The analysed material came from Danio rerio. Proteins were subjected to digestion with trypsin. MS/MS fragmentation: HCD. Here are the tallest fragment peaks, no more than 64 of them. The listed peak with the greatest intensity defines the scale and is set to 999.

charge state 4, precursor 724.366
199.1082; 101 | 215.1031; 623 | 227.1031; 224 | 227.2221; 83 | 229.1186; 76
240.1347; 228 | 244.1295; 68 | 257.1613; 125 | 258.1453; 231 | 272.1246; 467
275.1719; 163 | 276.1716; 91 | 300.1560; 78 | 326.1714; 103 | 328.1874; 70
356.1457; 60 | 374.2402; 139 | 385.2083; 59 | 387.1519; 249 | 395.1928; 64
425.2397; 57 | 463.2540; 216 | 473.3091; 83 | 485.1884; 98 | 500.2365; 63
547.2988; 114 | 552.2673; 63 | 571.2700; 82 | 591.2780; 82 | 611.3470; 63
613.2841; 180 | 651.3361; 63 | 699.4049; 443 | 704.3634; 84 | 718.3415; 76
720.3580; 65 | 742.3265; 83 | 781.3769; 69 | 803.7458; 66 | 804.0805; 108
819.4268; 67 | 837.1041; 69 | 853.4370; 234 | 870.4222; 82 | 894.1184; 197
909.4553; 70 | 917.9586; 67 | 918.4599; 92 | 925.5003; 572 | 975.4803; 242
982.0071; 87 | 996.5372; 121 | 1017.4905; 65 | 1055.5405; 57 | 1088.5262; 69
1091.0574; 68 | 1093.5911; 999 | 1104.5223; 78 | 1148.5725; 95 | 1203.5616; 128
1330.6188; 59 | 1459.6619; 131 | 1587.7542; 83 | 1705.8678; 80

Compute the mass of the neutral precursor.
Computed: 2893.435 Da. Method: (m/z − 1.00728) × 4.

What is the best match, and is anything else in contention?
DVGDVLDAFKEPEEEKPAPEPEVVQK (almost certain, 99%)

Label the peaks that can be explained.
275.17 is y(2) +QK, 374.24 is y(3) +V, 473.31 is y(4) +V, 699.40 is y(6) +PE, 925.50 is y(8) +PE, 463.25 is y(8)²⁺, 996.54 is y(9) +A, 1093.59 is y(10) +P, 547.30 is y(10)²⁺, 611.35 is y(11)²⁺ +K, 1705.87 is y(15), 853.44 is y(15)²⁺, 917.96 is y(16)²⁺ +E, 982.01 is y(17)²⁺ +K, 1055.54 is y(18)²⁺ +F, 1091.06 is y(19)²⁺ +A, 1148.57 is y(20)²⁺ +D, 803.75 is y(21)³⁺ +L, 894.12 is y(24)³⁺ +GDV, 215.10 is b(2) +DV, 272.12 is b(3) +G, 387.15 is b(4) +D, 257.16 is y(2)-H2O, 258.15 is y(2)-NH3, 244.13 is a(3), 199.11 is internal-EP-CO, 227.10 is internal-EP, 229.12 is internal-LD, 276.17 is internal-FK, 300.16 is internal-LDA, 326.17 is internal-PEV, 328.19 is internal-DVL, 356.15 is internal-EPE, 385.21 is internal-GDVL, 395.19 is internal-PAPE, 425.24 is internal-PEVV, 485.19 is internal-EPEE, 552.27 is internal-PEPEV, 613.28 is internal-PEEEK, 651.34 is internal-PEPEVV, 804.08 is y(21)³⁺ M+1, 918.46 is y(16)²⁺ M+1

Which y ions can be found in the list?
y2, y3, y4, y6, y8, y9, y10, y11, y15, y16, y17, y18, y19, y20, y21 and y24.